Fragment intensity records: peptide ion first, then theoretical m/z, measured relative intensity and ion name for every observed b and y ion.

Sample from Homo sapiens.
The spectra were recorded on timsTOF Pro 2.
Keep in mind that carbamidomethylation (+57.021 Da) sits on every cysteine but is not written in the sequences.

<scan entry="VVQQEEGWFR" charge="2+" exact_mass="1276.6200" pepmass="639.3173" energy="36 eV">
<mass_to_charge>322.1874 327.2027 508.2667 565.2881 584.3038 694.3307 770.3679 823.3734 951.4319 956.4472 1079.4905 1178.5590</mass_to_charge>
<abundance>5625 3813 3875 10000 3188 5498 3813 6250 4062 4126 9438 3562</abundance>
<label>"y2" "b3" "y3" "y4" "b5" "y5" "b7" "y6" "y7" "b8" "y8" "y9"</label>
</scan>

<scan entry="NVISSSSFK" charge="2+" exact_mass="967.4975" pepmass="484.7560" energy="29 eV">
<mass_to_charge>214.1186 381.2133 468.2453 501.2667 588.2988 755.3934 822.3992</mass_to_charge>
<abundance>9897 7041 7144 6021 9492 10000 2856</abundance>
<label>"b2" "y3" "y4" "b5" "b6" "y7" "b8"</label>
</scan>

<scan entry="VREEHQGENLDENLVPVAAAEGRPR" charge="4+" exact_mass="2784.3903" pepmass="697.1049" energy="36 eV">
<mass_to_charge>483.2254 485.2943 512.2883 514.2620 540.2469 561.8226 596.7889 618.3646 651.3209 654.3024 675.3860 685.3740 718.8237 739.9073 756.4111 775.8452 779.3795 797.4208 832.3871 836.4009 881.9214 910.9843 965.4435 1004.0164 1023.5694 1068.0457 1192.5706 1436.6400</mass_to_charge>
<abundance>10000 3599 5547 2683 8413 1525 5610 7012 6157 6157 5547 3293 6646 3962 2134 6221 3962 6157 4817 549 5425 3110 549 5488 4207 5977 1219 1158</abundance>
<label>"b8^2+" "y4" "y10^2+" "b4" "b9^2+" "y11^2+" "b10^2+" "y12^2+" "b5" "b11^2+" "y13^2+" "y6" "b12^2+" "y14^2+" "y7" "b13^2+" "b6" "y15^2+" "b14^2+" "b7" "b15^2+" "y17^2+" "b8" "y19^2+" "y10" "y20^2+" "b10" "b12"</label>
</scan>

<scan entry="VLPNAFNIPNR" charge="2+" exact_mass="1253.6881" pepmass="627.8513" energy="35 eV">
<mass_to_charge>386.2146 499.2987 613.3416 760.4100 831.4471 945.4901 1042.5428</mass_to_charge>
<abundance>7310 3696 6890 4873 6387 10000 9414</abundance>
<label>"y3" "y4" "y5" "y6" "y7" "y8" "y9"</label>
</scan>

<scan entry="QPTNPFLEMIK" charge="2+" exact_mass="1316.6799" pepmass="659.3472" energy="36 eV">
<mass_to_charge>260.1969 391.2374 520.2800 633.3640 780.4324 877.4852 991.5281 1092.5758 1189.6285</mass_to_charge>
<abundance>6836 3015 10000 4412 4338 6836 3604 735 4265</abundance>
<label>"y2" "y3" "y4" "y5" "y6" "y7" "y8" "y9" "y10"</label>
</scan>

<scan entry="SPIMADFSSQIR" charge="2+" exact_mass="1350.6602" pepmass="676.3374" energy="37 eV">
<mass_to_charge>288.2030 298.1761 590.3256 615.2807 737.3940 852.4210 923.4581 1054.4987 1167.5826</mass_to_charge>
<abundance>8633 10000 3474 5366 5264 9473 6104 7261 4421</abundance>
<label>"y2" "b3" "y5" "b6" "y6" "y7" "y8" "y9" "y10"</label>
</scan>

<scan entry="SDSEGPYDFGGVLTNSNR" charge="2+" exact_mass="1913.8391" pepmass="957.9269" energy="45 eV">
<mass_to_charge>290.0983 376.1939 419.1409 476.1623 490.2368 573.2151 591.2845 704.3686 736.2784 803.4370 851.3054 860.4584 917.4799 998.3738 1055.3953 1064.5483 1112.4167 1179.5753 1211.4851 1324.5692 1342.6385 1425.6168 1439.6914 1496.7129</mass_to_charge>
<abundance>2954 4490 2898 4375 4602 1193 5229 4375 4546 1648 2216 2727 4375 10000 5566 1193 3865 3352 5342 511 511 2615 2386 2386</abundance>
<label>"b3" "y3" "b4" "b5" "y4" "b6" "y5" "y6" "b7" "y7" "b8" "y8" "y9" "b9" "b10" "y10" "b11" "y11" "b12" "b13" "y12" "b14" "y13" "y14"</label>
</scan>

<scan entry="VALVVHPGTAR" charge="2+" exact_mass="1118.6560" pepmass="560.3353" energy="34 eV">
<mass_to_charge>284.1969 383.2653 404.2252 482.3337 501.2780 619.3926 638.3369 737.4053 836.4737 949.5578 1020.5949</mass_to_charge>
<abundance>3982 2832 3362 3008 10000 3850 7524 4690 5576 3186 2035</abundance>
<label>"b3" "b4" "y4" "b5" "y5" "b6" "y6" "y7" "y8" "y9" "y10"</label>
</scan>

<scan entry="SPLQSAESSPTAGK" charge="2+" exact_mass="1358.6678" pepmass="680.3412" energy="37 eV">
<mass_to_charge>376.2191 426.2347 473.2718 513.2667 584.3038 647.3359 713.3464 776.3785 800.3785 847.4156 887.4105 934.4476 1062.5062 1085.5110 1156.5481 1175.5902</mass_to_charge>
<abundance>3237 4971 3643 4392 3757 3237 1329 4683 6069 1965 4856 10000 2947 5317 3123 3005</abundance>
<label>"y4" "b4" "y5" "b5" "b6" "y7" "b7" "y8" "b8" "y9" "b9" "y10" "y11" "b11" "b12" "y12"</label>
</scan>